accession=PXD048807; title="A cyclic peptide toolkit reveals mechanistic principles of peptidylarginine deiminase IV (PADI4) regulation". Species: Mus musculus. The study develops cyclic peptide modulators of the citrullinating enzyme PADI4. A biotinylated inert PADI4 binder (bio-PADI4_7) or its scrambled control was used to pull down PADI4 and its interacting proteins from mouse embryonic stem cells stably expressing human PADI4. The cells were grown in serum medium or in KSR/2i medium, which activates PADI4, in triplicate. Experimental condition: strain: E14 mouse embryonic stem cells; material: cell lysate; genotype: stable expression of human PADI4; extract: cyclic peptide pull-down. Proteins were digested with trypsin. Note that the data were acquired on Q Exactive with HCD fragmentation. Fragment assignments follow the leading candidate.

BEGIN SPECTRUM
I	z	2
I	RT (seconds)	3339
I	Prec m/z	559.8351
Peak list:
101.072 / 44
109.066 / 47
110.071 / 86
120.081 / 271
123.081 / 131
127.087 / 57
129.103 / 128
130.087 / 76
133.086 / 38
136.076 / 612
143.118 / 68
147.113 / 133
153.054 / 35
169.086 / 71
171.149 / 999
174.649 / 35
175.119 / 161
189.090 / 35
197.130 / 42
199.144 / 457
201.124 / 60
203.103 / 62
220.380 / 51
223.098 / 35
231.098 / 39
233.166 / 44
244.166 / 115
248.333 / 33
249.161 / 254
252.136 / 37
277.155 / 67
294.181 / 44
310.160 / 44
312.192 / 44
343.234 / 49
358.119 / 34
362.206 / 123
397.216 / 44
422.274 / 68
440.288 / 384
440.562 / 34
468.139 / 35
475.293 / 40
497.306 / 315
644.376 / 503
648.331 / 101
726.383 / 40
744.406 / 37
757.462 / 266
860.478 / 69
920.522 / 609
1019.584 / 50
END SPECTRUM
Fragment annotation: y1 at 147.113, y3 at 343.234, y4 at 440.288, y5 at 497.306, y5 2+ at 249.161, y6 at 644.376, y7 at 757.462, y8 at 920.522, y9 at 1019.584, b2 at 199.144, b3 at 362.206, b4 at 475.293, y1-H2O at 129.103, y1-NH3 at 130.087, y4-H2O at 422.274, a2 at 171.149, int(PV) at 197.130, int(GPP) at 252.136, int(YI) at 277.155, int(PPV) at 294.181, Imm-F at 120.081, Imm-Y at 136.076
Top candidate: VVYIFGPPVK - confident
Chemical formula: C57H87N11O12
Monoisotopic mass: 1117.6536 Da
Error: +1.9 ppm
Explained intensity: 76%
Cleavages seen: 8 of 9
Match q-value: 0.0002
Protein's organism: Mus musculus